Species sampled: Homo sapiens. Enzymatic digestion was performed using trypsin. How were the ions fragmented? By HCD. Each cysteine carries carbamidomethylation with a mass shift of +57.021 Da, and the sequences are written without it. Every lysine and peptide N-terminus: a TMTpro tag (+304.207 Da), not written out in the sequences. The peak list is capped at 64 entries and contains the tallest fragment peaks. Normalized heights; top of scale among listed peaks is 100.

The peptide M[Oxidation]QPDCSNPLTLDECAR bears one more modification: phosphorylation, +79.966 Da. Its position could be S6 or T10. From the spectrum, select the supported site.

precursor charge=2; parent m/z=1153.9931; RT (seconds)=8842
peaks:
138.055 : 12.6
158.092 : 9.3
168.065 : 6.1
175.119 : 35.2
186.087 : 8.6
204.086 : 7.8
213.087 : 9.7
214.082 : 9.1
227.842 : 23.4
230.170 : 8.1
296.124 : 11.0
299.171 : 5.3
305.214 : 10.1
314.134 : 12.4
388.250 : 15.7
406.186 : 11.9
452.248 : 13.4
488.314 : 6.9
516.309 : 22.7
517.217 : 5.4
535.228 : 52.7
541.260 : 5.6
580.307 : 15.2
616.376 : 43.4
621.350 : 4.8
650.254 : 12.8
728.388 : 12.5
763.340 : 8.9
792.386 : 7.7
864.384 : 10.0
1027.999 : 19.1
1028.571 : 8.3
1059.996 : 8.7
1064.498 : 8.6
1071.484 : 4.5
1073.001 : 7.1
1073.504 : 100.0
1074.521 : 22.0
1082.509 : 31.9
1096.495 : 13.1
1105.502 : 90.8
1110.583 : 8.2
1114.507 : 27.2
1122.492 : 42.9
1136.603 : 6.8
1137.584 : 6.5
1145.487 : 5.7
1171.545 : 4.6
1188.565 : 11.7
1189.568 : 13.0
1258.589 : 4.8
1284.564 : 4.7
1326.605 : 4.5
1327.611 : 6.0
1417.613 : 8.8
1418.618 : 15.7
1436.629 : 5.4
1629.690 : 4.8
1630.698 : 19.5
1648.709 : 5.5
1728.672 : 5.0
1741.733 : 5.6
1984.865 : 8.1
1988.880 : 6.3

Agreement with y7 at 864.384, y9 at 1074.521 and y10 at 1188.565 is found for S6 but not for T10. The modification is assigned to S6: M[Oxidation]QPDCS[Phospho]NPLTLDECAR.

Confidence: very high
Peak annotations: y1-NH3 = 158.092 | y1 = 175.119 | cleaved tag = 305.214 | y3 = 406.186 | b1 = 452.248 | b2-CH4SO = 516.309 | y4-H2O = 517.217 | y4 = 535.228 | b2 = 580.307 | y5 = 650.254 | b4-CH4SO = 728.388 | y6 = 763.340 | b4 = 792.386 | y7 = 864.384 | y9 = 1074.521 | y10-NH3 = 1171.545 | y10 = 1188.565 | y10 iso1 = 1189.568 | y12-H3PO4 = 1417.613 | y14-H3PO4 = 1629.690